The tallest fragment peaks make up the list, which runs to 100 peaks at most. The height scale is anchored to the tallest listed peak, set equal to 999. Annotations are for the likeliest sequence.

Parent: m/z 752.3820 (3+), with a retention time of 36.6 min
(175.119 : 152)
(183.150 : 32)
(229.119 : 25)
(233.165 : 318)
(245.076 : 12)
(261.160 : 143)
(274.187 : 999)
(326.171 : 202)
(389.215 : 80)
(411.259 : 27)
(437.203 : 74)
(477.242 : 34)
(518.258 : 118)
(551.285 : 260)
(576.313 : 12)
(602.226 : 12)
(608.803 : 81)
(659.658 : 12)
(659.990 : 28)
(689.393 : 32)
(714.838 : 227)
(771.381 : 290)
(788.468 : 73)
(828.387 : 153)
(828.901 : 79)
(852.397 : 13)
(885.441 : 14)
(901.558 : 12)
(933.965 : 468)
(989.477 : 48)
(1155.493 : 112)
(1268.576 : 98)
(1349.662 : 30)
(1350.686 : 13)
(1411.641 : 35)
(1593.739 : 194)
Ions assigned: 175.119 (y1); 274.187 (y2); 518.258 (y4); 551.285 (y9^2); 608.803 (y10^2); 714.838 (y12^2); 771.381 (y13^2); 828.901 (y14^2); 885.441 (y15^2); 261.160 (b2); 389.215 (b3); 933.965 (b16^2); 1411.641 (y12-NH3); 989.477 (y17-NH3^2); 233.165 (a2); 229.119 (internal LD); 245.076 (internal DE); 326.171 (internal PLD)
Potential peptides:
  FLQPLDIPDDIRAQDEDVR, probability 0.99
Modifications: none
Molecular formula: C98H155N27O34
Theoretical neutral mass: 2254.1230 Da
Share of listed intensity explained: 79%
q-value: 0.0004
Source protein: Intraflagellar transport protein 81 homolog (LMXM_33_0230, E9B4J1)
Location: 147-165
Measured neutral mass: 2254.124 Da

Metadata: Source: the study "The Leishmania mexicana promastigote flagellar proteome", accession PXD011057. Source organism: Leishmania mexicana MHOM/GT/2001/U1103. Digested with trypsin. Instrument for these spectra: Q Exactive.